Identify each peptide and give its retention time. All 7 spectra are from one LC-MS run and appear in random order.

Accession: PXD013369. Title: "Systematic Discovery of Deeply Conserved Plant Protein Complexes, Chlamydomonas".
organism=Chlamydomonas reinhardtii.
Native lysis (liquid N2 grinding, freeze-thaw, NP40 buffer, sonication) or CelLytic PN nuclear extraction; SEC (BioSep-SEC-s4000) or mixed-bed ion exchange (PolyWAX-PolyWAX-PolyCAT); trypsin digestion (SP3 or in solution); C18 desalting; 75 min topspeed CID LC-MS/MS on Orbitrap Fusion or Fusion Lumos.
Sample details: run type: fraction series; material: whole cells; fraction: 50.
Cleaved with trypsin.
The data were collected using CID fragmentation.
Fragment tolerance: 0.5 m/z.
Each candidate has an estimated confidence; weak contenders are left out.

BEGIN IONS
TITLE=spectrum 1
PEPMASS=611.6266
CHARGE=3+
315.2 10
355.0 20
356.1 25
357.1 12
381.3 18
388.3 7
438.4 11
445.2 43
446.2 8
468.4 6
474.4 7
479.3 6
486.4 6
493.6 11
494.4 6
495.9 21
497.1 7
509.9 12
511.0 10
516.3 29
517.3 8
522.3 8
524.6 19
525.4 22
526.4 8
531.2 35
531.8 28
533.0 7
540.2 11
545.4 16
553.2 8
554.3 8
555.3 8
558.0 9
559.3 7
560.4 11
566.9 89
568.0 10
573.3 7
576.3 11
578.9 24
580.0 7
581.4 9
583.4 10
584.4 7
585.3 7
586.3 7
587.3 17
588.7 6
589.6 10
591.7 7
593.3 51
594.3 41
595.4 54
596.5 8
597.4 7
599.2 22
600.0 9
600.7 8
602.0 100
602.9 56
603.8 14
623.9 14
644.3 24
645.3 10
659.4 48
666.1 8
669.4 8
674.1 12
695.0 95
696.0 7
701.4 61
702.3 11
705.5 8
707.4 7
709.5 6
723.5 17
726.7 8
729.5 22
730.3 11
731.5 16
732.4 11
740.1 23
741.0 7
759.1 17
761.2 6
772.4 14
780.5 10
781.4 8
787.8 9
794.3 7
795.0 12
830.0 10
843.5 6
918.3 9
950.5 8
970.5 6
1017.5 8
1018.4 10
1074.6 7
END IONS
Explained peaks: 388.3 = y4 | 438.4 = b8^2 | 445.2 = y5 | 446.2 = y5 iso1 | 495.9 = b9^2 | 516.3 = y6 | 517.3 = y6 iso1 | 522.3 = b10-H2O^2 | 531.2 = b10^2 | 566.9 = b11^2 | 586.3 = b12-H2O^2 | 587.3 = y7 | 595.4 = b12^2 | 623.9 = b13^2 | 644.3 = y8 | 645.3 = y8 iso1 | 659.4 = b14^2 | 695.0 = b15^2 | 701.4 = y9 | 702.3 = y9 iso1 | 723.5 = b16^2 | 759.1 = b17^2 | 772.4 = y10 | 794.3 = b18^2 | 830.0 = b19^2 | 843.5 = y11
Likeliest peptide: HGTHEALEDAAGGAAGAAAR (99%)
Eluted at 21.7 min

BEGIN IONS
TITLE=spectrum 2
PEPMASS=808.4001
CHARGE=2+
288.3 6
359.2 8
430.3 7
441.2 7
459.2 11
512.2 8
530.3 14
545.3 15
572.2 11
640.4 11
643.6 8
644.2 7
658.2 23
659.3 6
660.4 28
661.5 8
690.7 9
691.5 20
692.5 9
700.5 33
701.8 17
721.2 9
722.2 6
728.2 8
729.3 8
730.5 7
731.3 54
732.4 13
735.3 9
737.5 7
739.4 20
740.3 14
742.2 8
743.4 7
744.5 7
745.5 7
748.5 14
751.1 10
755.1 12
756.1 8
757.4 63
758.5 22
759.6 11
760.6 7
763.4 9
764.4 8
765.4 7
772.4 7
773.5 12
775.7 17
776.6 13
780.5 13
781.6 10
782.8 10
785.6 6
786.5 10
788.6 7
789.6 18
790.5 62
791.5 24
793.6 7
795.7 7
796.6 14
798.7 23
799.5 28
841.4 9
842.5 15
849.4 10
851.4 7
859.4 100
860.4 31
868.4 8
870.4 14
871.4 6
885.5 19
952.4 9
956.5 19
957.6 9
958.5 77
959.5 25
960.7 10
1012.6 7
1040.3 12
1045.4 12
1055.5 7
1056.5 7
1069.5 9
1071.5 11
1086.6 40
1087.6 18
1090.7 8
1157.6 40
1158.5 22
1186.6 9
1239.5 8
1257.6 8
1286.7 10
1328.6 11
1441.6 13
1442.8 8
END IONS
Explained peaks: 288.3 = y2 | 359.2 = y3 | 430.3 = y4 | 441.2 = b4-H2O | 459.2 = b4 | 512.2 = b5-H2O | 530.3 = b5 | 545.3 = y5 | 640.4 = b6-H2O | 658.2 = b6 | 659.3 = b6 iso1 | 660.4 = y6 | 661.5 = y6 iso1 | 700.5 = y13^2 | 731.3 = y7 | 732.4 = y7 iso1 | 739.4 = b7-H2O | 757.4 = b7 | 758.5 = b7 iso1 | 799.5 = prec-H2O^2 | 841.4 = y8-H2O | 859.4 = y8 | 860.4 = y8 iso1 | 868.4 = b8-NH3 | 885.5 = b8 | 956.5 = b9 | 957.6 = b9 iso1 | 958.5 = y9 | 959.5 = y9 iso1 | 1069.5 = y10-NH3 | 1071.5 = b10 | 1086.6 = y10 | 1087.6 = y10 iso1 | 1157.6 = y11 | 1158.5 = y11 iso1 | 1186.6 = b11 | 1239.5 = b12-H2O | 1257.6 = b12 | 1286.7 = y12 | 1328.6 = b13 | 1441.6 = b14 | 1442.8 = b14 iso1
Likeliest peptide: SELEAQVQADDAALR (99%)
Eluted at 40.9 min

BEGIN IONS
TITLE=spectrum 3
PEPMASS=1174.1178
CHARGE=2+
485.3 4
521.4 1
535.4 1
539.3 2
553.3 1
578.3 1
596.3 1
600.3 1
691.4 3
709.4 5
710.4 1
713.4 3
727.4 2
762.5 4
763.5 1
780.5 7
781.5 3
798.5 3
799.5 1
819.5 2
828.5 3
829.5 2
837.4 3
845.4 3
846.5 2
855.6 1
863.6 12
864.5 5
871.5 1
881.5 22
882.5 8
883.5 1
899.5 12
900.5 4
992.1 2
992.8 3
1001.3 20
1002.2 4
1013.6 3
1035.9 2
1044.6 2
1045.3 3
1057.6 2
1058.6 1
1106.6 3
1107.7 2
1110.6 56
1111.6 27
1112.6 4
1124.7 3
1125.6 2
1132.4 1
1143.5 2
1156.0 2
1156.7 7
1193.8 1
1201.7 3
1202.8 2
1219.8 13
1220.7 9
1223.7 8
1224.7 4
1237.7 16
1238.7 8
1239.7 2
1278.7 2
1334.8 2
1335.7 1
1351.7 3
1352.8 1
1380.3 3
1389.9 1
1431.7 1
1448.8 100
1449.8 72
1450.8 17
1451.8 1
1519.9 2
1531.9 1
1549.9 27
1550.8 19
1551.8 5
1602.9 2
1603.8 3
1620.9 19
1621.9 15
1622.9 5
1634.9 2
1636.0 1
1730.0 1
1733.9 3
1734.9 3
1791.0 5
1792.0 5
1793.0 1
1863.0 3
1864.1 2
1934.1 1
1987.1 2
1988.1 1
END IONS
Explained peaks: 485.3 = y5 | 539.3 = b6-H2O | 600.3 = y6 | 709.4 = b8-H2O | 710.4 = b8-H2O iso1 | 713.4 = y7 | 727.4 = b8 | 780.5 = b9-H2O | 798.5 = b9 | 799.5 = b9 iso1 | 828.5 = y8 | 829.5 = y8 iso1 | 881.5 = b10-H2O | 882.5 = b10-H2O iso1 | 899.5 = b10 | 900.5 = b10 iso1 | 1001.3 = y20^2 | 1013.6 = y10 | 1106.6 = b12-H2O | 1110.6 = y11 | 1111.6 = y11 iso1 | 1124.7 = b12 | 1125.6 = b12 iso1 | 1219.8 = b13-H2O | 1223.7 = y12 | 1224.7 = y12 iso1 | 1237.7 = b13 | 1238.7 = b13 iso1 | 1351.7 = y13 | 1352.8 = y13 iso1 | 1448.8 = y14 | 1449.8 = y14 iso1 | 1519.9 = b16 | 1549.9 = y15 | 1550.8 = y15 iso1 | 1603.8 = y16-NH3 | 1620.9 = y16 | 1621.9 = y16 iso1 | 1634.9 = b17 | 1636.0 = b17 iso1 | 1733.9 = y17 | 1734.9 = y17 iso1 | 1791.0 = y18 | 1792.0 = y18 iso1 | 1863.0 = b19 | 1864.1 = b19 iso1
Likeliest peptide: TGTSPLGLATPQLPGQDLDAAAPR (99%)
Eluted at 52.0 min

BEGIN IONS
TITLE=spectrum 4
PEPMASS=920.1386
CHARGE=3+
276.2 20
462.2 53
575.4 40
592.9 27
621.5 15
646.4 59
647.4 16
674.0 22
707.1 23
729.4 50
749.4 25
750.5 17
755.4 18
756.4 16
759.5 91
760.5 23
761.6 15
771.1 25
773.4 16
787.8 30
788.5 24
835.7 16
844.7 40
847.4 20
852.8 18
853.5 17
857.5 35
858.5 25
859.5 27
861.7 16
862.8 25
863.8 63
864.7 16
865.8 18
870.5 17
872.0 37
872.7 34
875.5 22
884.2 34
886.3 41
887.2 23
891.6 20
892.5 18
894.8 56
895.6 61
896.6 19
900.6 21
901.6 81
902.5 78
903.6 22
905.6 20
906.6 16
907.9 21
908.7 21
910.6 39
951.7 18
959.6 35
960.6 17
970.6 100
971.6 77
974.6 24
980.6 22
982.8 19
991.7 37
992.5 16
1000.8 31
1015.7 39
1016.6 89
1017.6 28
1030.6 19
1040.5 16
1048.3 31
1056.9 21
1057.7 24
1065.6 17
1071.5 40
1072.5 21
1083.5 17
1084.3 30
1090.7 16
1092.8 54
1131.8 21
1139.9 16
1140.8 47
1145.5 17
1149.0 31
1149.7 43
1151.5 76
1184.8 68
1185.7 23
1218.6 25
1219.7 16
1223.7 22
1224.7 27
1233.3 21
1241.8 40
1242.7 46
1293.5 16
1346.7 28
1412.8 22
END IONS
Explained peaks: 276.2 = y2 | 462.2 = y4 | 575.4 = y5 | 592.9 = y12^2 | 621.5 = y13^2 | 646.4 = y6 | 647.4 = y6 iso1 | 674.0 = b11^2 | 707.1 = y15^2 | 729.4 = b6 | 759.5 = y7 | 760.5 = y7 iso1 | 771.1 = y16^2 | 844.7 = y17^2 | 857.5 = b7 | 872.0 = b16^2 | 872.7 = y8 | 891.6 = b17-H2O^2 | 894.8 = y18^2 | 900.6 = b17^2 | 951.7 = y19^2 | 959.6 = y9 | 960.6 = y9 iso1 | 970.6 = b8 | 971.6 = b8 iso1 | 1000.8 = b19^2 | 1015.7 = y20^2 | 1016.6 = y10 | 1017.6 = y10 iso1 | 1071.5 = b9 | 1072.5 = b9 iso1 | 1092.8 = b21^2 | 1149.0 = b22^2 | 1184.8 = y12 | 1185.7 = y12 iso1 | 1218.6 = b10 | 1219.7 = b10 iso1 | 1224.7 = y13-NH3 | 1233.3 = b24-H2O^2 | 1346.7 = b11 | 1412.8 = y15
Likeliest peptide: KEDEQVQITFQGNGPAGSILAIADTR (99%)
Eluted at 52.9 min

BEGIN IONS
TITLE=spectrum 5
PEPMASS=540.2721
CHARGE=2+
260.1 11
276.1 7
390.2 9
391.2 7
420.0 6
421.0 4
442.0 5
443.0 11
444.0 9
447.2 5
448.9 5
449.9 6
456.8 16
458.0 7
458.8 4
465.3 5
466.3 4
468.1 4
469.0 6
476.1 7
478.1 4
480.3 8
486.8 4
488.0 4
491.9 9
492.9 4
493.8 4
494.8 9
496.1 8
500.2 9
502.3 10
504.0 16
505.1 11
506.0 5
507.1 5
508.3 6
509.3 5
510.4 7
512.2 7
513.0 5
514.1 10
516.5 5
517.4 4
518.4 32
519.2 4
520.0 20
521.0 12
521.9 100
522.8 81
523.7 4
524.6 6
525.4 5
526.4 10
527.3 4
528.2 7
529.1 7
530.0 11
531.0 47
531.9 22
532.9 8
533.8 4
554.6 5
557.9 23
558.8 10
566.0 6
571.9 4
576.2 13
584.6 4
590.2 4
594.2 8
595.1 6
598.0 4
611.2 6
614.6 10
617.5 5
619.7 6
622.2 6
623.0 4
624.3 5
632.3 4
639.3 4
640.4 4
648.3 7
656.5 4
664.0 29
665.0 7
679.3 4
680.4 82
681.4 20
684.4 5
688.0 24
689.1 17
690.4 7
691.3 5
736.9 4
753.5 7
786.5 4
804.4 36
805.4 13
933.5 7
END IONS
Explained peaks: 276.1 = b2 | 390.2 = y3 | 504.0 = b4 | 531.0 = prec-H2O^2 | 576.2 = y5 | 804.4 = y7 | 805.4 = y7 iso1
Likeliest peptide: FQDLADKDK (99%)
Eluted at 16.3 min

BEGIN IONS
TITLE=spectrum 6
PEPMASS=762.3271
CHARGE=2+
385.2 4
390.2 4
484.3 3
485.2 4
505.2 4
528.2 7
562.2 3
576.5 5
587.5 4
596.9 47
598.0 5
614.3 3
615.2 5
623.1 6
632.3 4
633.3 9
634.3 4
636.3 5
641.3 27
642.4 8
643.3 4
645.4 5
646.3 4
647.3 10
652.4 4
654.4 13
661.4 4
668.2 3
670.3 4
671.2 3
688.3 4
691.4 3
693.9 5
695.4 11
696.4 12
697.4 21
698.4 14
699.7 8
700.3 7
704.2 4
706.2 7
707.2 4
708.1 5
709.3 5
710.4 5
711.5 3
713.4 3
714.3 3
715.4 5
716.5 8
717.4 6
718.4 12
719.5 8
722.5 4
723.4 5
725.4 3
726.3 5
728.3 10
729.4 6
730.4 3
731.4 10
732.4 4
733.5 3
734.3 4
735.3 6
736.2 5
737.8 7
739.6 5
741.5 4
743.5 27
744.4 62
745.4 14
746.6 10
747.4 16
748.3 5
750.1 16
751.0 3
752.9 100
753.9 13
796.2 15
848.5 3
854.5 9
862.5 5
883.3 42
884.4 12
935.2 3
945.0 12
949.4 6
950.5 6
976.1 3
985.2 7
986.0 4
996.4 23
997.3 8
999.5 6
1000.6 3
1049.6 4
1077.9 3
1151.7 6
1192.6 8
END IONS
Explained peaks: 390.2 = y4 | 505.2 = y5 | 528.2 = b5 | 596.9 = y11^2 | 636.3 = y6 | 641.3 = b6 | 642.4 = b6 iso1 | 654.4 = y12^2 | 728.3 = b7 | 752.9 = prec-H2O^2 | 796.2 = y7 | 883.3 = y8 | 884.4 = y8 iso1 | 996.4 = y9 | 997.3 = y9 iso1
Likeliest peptide: DTDPVLSC[+57.0215]MDSAGR (99%)
Eluted at 42.4 min

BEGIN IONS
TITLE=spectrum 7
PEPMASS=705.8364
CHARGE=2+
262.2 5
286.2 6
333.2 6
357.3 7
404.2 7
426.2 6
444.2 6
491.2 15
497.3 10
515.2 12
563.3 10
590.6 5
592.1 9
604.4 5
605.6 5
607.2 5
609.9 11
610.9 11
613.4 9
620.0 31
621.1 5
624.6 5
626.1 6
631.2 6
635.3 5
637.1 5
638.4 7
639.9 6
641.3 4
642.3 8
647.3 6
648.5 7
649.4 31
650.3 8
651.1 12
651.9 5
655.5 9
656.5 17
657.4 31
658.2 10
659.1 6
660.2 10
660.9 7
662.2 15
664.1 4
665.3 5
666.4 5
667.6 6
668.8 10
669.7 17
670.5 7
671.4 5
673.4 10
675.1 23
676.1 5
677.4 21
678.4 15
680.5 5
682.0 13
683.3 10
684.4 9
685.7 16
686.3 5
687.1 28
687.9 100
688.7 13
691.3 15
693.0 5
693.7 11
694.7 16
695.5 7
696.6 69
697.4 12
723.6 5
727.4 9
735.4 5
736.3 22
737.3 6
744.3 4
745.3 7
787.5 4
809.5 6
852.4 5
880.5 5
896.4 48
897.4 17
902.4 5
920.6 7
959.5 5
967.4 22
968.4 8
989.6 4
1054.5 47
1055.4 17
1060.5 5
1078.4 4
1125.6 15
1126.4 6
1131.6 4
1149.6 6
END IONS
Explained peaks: 262.2 = y2 | 286.2 = b3 | 333.2 = y3 | 357.3 = b4 | 404.2 = y4 | 426.2 = b5-H2O | 444.2 = b5 | 491.2 = y5 | 497.3 = b6-H2O | 515.2 = b6 | 563.3 = y12^2 | 620.0 = y13^2 | 631.2 = y7-H2O | 647.3 = a7 | 649.4 = y7 | 650.3 = y7 iso1 | 655.5 = y14^2 | 696.6 = prec-H2O^2 | 736.3 = y8 | 737.3 = y8 iso1 | 744.3 = b8-H2O | 896.4 = y9 | 897.4 = y9 iso1 | 902.4 = b10-H2O | 967.4 = y10 | 968.4 = y10 iso1 | 1054.5 = y11 | 1055.4 = y11 iso1 | 1060.5 = b12-H2O | 1078.4 = b12 | 1125.6 = y12 | 1126.4 = y12 iso1 | 1131.6 = b13-H2O | 1149.6 = b13
Likeliest peptide: TALASAC[+57.0215]SGTSAASR (99%)
Eluted at 17.9 min